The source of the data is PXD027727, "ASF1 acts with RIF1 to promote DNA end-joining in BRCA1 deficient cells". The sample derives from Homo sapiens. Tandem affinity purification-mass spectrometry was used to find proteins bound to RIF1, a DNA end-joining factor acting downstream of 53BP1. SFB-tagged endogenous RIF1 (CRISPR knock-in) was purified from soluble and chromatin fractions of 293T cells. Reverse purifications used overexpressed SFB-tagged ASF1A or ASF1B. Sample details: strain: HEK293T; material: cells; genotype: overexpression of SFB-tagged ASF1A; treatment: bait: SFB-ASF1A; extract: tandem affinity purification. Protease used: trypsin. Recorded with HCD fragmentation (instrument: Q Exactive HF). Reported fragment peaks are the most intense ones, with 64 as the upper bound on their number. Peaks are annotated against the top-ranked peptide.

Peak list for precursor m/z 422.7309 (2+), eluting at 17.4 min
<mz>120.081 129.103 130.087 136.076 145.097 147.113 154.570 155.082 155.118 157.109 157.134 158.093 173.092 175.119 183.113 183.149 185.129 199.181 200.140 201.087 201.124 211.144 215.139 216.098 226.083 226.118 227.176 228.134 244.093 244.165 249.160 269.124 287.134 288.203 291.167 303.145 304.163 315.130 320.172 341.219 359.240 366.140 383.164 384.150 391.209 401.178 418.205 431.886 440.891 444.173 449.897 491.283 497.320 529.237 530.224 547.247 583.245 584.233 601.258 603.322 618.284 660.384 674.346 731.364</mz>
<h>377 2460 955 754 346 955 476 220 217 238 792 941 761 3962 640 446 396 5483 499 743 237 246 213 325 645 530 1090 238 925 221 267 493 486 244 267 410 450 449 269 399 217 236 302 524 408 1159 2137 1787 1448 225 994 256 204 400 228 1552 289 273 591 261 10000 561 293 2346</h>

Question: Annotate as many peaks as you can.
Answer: y1 at 175.119; y2 at 304.163; y3 at 418.205; y4 at 547.247; y5 at 618.284; y6 at 731.364; b2 at 227.176; y1-H2O at 157.109; y1-NH3 at 158.093; y2-NH3 at 287.134; y3-NH3 at 401.178; y4-H2O at 529.237; y4-NH3 at 530.224; y5-NH3 at 601.258; a2 at 199.181; internal LA-CO at 157.134; internal AE-CO at 173.092; internal LA at 185.129; internal AE at 201.087; internal EN-CO at 216.098; internal EN-H2O at 226.083; internal EN at 244.093; internal AEN at 315.130; internal AENE at 444.173

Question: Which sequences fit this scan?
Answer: LLAENER - 0.98

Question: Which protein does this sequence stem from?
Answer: Codanin-1 (CDAN1, Q8IWY9), residues 391 to 397 (shared; other genes: 1).

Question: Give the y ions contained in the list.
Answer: y1, y2, y3, y4, y5 and y6.